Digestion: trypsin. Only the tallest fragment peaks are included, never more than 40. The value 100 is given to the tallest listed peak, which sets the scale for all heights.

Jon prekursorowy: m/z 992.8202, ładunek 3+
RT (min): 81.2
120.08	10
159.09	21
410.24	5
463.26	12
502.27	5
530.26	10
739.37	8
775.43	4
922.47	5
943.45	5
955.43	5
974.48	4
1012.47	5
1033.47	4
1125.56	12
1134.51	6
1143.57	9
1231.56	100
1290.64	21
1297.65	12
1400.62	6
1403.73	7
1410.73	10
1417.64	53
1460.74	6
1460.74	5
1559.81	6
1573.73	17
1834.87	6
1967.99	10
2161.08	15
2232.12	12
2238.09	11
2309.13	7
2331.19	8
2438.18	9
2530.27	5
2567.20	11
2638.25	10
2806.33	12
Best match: LGPAAEEAGFSIFLGVWPTDASHFAEEK
Chance of being right: 99%
Modified residues: none
Chemical formula: C138H198N32O42
Error: +1.6 ppm
Observed mass: 2975.439 Da
Residues whose order the peaks leave open: L1-G2, P3-A4, G9-F10, S11-I12, D20-K28
What each peak is:
  1231.56 y11
  1417.64 y12
  1290.64 b13
  159.09 imm(W)
  1573.73 y14
  1125.56 b12-H2O
  2806.33 y26
  2238.09 y20
  2567.20 y23
  2638.25 y24
  120.08 imm(F)
  1143.57 b12
  2438.18 y22
  2309.13 y21
  1403.73 b14
  1134.51 y10
  1400.62 y12-NH3
  1559.81 b16
  1460.74 b15
  943.45 b10
  410.24 b5
  1012.47 b11-H2O
  1033.47 y9